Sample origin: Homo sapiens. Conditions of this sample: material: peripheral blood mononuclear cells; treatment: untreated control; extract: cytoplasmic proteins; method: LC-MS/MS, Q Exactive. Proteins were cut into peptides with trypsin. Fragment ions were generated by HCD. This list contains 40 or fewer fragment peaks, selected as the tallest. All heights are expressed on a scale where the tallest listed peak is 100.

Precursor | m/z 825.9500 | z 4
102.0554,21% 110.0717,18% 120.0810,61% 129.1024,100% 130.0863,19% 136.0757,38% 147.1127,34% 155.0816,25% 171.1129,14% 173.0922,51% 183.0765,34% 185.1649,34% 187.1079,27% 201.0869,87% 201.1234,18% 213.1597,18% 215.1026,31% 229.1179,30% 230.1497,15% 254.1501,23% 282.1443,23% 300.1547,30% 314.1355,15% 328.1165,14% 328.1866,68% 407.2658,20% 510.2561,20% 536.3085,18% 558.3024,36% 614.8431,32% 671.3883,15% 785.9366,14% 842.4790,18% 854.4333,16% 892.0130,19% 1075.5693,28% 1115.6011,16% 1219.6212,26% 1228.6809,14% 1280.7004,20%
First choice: EAVLDVIPTDIHQRAPVILGSPDDVLEFLK via the M+1 peak
Assignment confidence: fair, 70%
Runners-up: EAVLDVIPTDIHQ(+0.98)RAPVILGSPDDVLEFLK - speculative, 20%
Organism: Homo sapiens
Identified fragments (top candidate): y1-H2O (129.1024), b2 (201.0869), internal VLD (328.1866), immonium F (120.0810), a2 (173.0922), b2-H2O (183.0765), y1 (147.1127), internal VL-CO (185.1649), internal DV (215.1026), b3 (300.1547), internal LD (229.1179), y9 (1075.5693), internal DV-CO (187.1079), y11 (1219.6212), b3-H2O (282.1443), a1 (102.0554), y3 (407.2658), b5-H2O (510.2561), y23++ (1280.7004), y1-NH3 (130.0863), internal VL (213.1597), y4 (536.3085), immonium H (110.0717), internal LD-CO (201.1234), internal PTD (314.1355), internal AV (171.1129), internal PDD (328.1165)